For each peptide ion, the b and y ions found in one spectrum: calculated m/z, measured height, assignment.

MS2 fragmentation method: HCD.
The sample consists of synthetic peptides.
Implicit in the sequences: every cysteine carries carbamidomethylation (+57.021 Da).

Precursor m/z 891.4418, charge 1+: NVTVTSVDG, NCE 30
191.066,5 "y2"
214.119,100 "b2"
290.135,8 "y3"
315.166,54 "b3"
414.235,26 "b4"
478.214,15 "y5"
515.282,23 "b5"
602.314,7 "b6"

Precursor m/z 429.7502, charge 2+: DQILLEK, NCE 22
147.113,11 "y1"
244.093,69 "b2"
276.155,15 "y2"
357.177,12 "b3"
372.237,3 "y6^2"
389.239,32 "y3"
470.261,4 "b4"
502.324,57 "y4"
583.345,3 "b5"
615.408,100 "y5"
712.388,2 "b6"
743.466,4 "y6"

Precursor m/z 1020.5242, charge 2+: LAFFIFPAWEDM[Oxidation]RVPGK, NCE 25
301.187,57 "y3"
332.197,17 "b3"
479.265,53 "b4"
592.349,44 "b5"
651.319,12 "y11^2"
703.392,16 "y6"
724.853,33 "y12^2"
739.418,46 "b6"
781.395,7 "y13^2"
818.419,5 "y7"
854.929,66 "y14^2"
907.508,5 "b8"
928.464,16 "y15^2"
947.461,13 "y8"
963.982,6 "y16^2"
1133.541,7 "y9"
1301.631,100 "y11"
1448.699,35 "y12"

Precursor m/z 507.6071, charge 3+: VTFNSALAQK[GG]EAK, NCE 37
147.113,46 "y1"
201.123,32 "b2"
218.150,22 "y2"
347.193,12 "y3"
348.192,2 "b3"
359.198,2 "y5^2"
394.717,2 "y6^2"
451.259,4 "y7^2"
462.235,4 "b4"
530.293,3 "y9^2"
549.267,8 "b5"
587.315,2 "y10^2"
589.330,57 "y4"
620.304,5 "b6"
717.389,34 "y5"
788.426,100 "y6"
901.510,59 "y7"
972.547,26 "y8"
1059.579,28 "y9"
1173.622,15 "y10"
1174.621,9 "b10"

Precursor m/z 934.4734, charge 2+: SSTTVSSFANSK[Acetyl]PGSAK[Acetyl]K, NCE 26
147.113,4 "y1"
317.218,7 "y2"
377.167,4 "b4"
388.255,6 "y3"
475.287,2 "y4"
476.235,6 "b5"
563.267,1 "b6"
629.362,100 "y6"
799.467,12 "y7"
886.499,14 "y8"
1000.542,21 "y9"
1069.480,2 "b11"
1071.579,30 "y10"
1218.648,17 "y11"
1239.585,5 "b12"
1305.680,20 "y12"
1392.712,45 "y13"
1491.780,5 "y14"

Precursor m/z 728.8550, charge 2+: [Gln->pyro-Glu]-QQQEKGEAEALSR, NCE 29
175.119,9 "y1"
240.098,16 "b2"
262.151,11 "y2"
368.156,37 "b3"
375.235,7 "y3"
446.272,20 "y4"
480.759,23 "y9^2"
497.199,13 "b4"
545.280,6 "y10^2"
575.315,11 "y5"
609.310,7 "y11^2"
625.294,2 "b5"
646.352,26 "y6"
682.315,7 "b6"
775.394,13 "y7"
811.358,9 "b7"
832.416,100 "y8"
882.395,3 "b8"
960.511,26 "y9"
1011.438,4 "b9"
1082.475,2 "b10"
1089.553,12 "y10"
1195.559,3 "b11"
1217.612,3 "y11"

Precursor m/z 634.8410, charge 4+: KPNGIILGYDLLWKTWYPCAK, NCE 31
147.113,15 "y1"
218.150,7 "y2"
226.155,4 "b2"
238.120,3 "y4^2"
312.197,2 "b6^2"
340.198,3 "b3"
378.181,9 "y3"
397.219,6 "b4"
475.233,74 "y4"
510.303,55 "b5"
527.263,9 "y8^2"
536.295,4 "b10^2"
620.303,18 "y9^2"
623.388,100 "b6"
638.297,24 "y5"
676.845,13 "y10^2"
733.387,18 "y11^2"
736.472,18 "b7"
742.419,7 "b13^2"
790.900,26 "y12^2"
793.493,30 "b8"
824.376,12 "y6"
856.990,2 "b15^2"
872.432,10 "y13^2"
900.943,36 "y14^2"
925.424,35 "y7"
956.556,6 "b9"
957.485,11 "y15^2"
1053.519,21 "y8"
1071.583,13 "b10"
1184.667,3 "b11"
1239.598,13 "y9"
1297.751,2 "b12"